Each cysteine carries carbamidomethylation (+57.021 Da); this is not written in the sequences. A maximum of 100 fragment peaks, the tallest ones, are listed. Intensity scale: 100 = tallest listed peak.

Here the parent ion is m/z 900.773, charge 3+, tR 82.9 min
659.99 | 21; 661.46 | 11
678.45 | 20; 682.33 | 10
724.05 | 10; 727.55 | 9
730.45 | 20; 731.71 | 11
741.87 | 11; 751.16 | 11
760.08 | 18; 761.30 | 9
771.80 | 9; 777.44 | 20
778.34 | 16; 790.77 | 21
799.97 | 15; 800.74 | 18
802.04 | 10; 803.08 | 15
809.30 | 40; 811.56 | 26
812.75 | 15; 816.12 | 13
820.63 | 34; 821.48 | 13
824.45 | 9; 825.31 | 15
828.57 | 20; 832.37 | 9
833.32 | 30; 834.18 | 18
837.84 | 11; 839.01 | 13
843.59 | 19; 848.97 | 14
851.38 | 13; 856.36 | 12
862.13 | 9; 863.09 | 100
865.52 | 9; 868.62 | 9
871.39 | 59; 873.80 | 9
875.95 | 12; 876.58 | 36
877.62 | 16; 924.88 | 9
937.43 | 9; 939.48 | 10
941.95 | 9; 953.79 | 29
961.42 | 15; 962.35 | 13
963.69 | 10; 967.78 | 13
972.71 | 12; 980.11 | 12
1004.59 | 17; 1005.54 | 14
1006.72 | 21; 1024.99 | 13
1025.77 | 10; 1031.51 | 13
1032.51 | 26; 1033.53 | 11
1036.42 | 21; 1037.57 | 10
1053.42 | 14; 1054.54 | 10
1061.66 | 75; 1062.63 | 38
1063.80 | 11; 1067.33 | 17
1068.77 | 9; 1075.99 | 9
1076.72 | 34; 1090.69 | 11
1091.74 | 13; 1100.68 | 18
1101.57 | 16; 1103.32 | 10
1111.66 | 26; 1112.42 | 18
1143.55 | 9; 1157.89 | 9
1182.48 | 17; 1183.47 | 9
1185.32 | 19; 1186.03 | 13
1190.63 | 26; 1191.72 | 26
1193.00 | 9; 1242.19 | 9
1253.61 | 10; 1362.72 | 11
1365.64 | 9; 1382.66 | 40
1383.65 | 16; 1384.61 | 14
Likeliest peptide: DSEFASMREEAEKEGKVVRFVGEA (high, 99%)
Elemental formula: C115H182N32O41S; Monoisotopic mass: 2699.2861 Da; Bond coverage: 14 of 23; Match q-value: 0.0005; Organism: Schizosaccharomyces pombe
Peak annotations: 1061.66: y10; 871.39: b23^3; 809.30: b21^3; 1382.66: b12; 1062.63: y10 isotope; 876.58: y8; 820.63: b14^2; 1190.63: y11; 1111.66: y20^2; 659.99: y12^2; 1036.42: b9-17; 777.44: y7; 678.45: y6; 1185.32: y21^2; 760.08: y14^2; 1182.48: b10; 1004.59: y9; 1383.65: b12 isotope; 877.62: y8 isotope; 1053.42: b9; 848.97: b15^2; 1054.54: b9 isotope; 1253.61: b11; 1037.57: b9-17 isotope; 1183.47: b10 isotope

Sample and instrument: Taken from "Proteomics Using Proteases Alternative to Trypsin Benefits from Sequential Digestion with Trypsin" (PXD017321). The sample was sourced from Schizosaccharomyces pombe OY26. Instrument used: LTQ Orbitrap Elite. Fragmentation used: CID. Fragment tolerance: 0.5 m/z.